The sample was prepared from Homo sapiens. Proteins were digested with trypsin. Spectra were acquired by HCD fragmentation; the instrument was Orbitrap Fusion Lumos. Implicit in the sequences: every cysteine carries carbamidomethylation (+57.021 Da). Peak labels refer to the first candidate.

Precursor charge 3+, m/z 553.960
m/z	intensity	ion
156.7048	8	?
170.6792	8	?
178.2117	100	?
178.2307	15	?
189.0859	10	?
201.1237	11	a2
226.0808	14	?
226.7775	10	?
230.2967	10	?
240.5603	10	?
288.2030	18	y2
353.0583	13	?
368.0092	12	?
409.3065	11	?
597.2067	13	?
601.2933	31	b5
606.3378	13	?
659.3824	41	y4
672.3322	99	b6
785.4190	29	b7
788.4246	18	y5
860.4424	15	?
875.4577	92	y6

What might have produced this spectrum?
IDRTDAISEEK(+114.04)LR
Estimated confidence: 0.99

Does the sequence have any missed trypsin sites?
The peptide has 1, after R3.

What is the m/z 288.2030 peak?
m/z 288.2030 represents y2, namely the last 2 residues (LR), charge 1+.